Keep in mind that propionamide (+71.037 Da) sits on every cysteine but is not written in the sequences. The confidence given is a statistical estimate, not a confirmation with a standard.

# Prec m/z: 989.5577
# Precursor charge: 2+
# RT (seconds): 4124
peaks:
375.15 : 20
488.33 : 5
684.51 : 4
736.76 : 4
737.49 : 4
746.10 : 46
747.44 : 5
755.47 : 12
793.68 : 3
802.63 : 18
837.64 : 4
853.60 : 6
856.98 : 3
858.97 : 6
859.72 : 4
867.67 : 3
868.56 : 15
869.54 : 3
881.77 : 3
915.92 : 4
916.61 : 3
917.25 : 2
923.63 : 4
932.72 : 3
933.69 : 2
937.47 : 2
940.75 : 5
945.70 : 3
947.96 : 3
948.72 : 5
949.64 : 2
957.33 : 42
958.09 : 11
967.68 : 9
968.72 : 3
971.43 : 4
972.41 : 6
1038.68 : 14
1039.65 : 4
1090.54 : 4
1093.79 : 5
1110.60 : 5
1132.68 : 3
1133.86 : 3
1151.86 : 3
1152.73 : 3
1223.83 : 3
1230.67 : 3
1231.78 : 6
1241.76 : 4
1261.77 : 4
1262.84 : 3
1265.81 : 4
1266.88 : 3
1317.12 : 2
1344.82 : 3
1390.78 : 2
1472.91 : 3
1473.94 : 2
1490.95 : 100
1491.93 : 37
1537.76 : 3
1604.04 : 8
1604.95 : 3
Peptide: NFLLPQNLAVIATDHALK
Conf.: firm, 99%
Mods: none
Calculated monoisotopic mass: 1977.1047 Da
Cleavages seen: 10 of 17
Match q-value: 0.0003
Neutral mass: 1977.101 Da
Residues whose order the peaks leave open: F2-L3, P5-Q6, T13-K18
Annotation: 375.15 = b3 | 488.33 = b4 | 684.51 = y6 | 737.49 = y7-H2O | 746.10 = y14^2 | 755.47 = y7 | 802.63 = y15^2 | 868.56 = y8 | 869.54 = y8 isotope | 932.72 = y17^2 | 967.68 = y9 | 968.72 = y9 isotope | 1038.68 = y10 | 1039.65 = y10 isotope | 1110.60 = b10 | 1151.86 = y11 | 1152.73 = y11 isotope | 1223.83 = b11 | 1265.81 = y12 | 1472.91 = y14-H2O | 1490.95 = y14 | 1491.93 = y14 isotope | 1604.04 = y15 | 1604.95 = y15 isotope

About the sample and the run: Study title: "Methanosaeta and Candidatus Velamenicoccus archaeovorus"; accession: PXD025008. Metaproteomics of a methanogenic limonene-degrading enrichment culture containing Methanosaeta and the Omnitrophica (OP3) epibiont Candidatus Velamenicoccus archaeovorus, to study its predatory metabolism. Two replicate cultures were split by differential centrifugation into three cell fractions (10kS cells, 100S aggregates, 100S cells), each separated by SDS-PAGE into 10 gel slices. Experimental condition: run type: fraction series; organism: Methanosaeta and Candidatus Velamenicoccus archaeovorus (enrichment culture); material: cells; medium: methanogenic medium with limonene as carbon source; extract: 10 000 S pellet (10kS cells); fraction: gel slice 10. Proteolysis was carried out with trypsin. Mass spectrometer: LTQ Orbitrap Velos. Fragmentation method: CID. The fragment scans are low resolution (about ±0.5 m/z).